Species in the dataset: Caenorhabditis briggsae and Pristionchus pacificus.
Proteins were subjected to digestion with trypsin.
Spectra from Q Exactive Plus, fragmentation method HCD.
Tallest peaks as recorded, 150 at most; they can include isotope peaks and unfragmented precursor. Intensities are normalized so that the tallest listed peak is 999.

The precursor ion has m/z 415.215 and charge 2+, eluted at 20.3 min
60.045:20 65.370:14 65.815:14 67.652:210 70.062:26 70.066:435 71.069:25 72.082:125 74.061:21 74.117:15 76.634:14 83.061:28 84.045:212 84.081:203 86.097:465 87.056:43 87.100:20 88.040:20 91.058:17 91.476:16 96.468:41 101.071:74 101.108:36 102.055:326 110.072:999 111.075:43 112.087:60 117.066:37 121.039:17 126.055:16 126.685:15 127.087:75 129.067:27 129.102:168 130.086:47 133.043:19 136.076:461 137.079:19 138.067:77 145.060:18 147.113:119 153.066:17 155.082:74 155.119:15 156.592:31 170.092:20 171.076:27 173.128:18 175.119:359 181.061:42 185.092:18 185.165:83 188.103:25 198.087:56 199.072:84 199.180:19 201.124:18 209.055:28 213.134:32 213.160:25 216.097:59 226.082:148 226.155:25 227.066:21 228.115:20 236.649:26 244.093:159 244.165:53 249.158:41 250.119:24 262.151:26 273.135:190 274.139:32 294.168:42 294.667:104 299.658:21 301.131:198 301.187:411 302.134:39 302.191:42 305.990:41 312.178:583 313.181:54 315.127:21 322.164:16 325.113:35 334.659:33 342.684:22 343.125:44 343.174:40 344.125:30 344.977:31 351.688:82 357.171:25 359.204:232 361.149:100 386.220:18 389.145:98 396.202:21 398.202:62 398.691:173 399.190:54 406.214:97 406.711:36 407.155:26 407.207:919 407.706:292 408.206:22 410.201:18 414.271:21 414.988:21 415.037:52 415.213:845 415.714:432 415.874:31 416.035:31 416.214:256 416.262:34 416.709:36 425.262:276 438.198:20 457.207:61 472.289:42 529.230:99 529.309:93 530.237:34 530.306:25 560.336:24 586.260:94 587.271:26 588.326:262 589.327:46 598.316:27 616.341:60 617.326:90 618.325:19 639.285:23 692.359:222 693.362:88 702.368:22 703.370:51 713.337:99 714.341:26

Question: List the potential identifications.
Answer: HYIDGPK 95%

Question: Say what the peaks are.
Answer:
| m/z | ion |
|---|---|
| 110.072 | H immonium |
| 415.213 | prec²⁺ |
| 86.097 | L/I immonium |
| 136.076 | Y immonium |
| 70.066 | P immonium |
| 415.714 | prec²⁺ iso1 |
| 301.187 | y3 |
| 416.214 | prec²⁺ iso2 |
| 692.359 | y6 |
| 84.081 | K-NH3 immonium |
| 301.131 | b2 |
| 273.135 | a2 |
| 129.102 | y1-H2O |
| 147.113 | y1 |
| 586.260 | b5 |
| 693.362 | y6 iso1 |
| 398.202 | y4-H2O |
| 244.165 | y2 |
| 130.086 | y1-NH3 |
| 111.075 | H immonium iso1 |
| 302.191 | y3 iso1 |
| 302.134 | b2 iso1 |
| 101.108 | K immonium |
| 274.139 | a2 iso1 |
| 71.069 | P immonium iso1 |
| 226.155 | y2-H2O |
| 396.202 | b3-H2O |
| 88.040 | D immonium |
| 87.100 | L/I immonium iso1 |
| 137.079 | Y immonium iso1 |
| 386.220 | a3 |

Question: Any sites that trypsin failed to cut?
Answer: No missed sites.

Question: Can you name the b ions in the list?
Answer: b2 and b5.

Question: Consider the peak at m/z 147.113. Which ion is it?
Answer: m/z 147.113: y1, the last residue (K), charge 1+.

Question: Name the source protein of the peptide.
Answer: Adipocyte plasma membrane-associated protein (WBGene00097708, A0A2A6BZB6, Pristionchus pacificus), residues 586 to 592.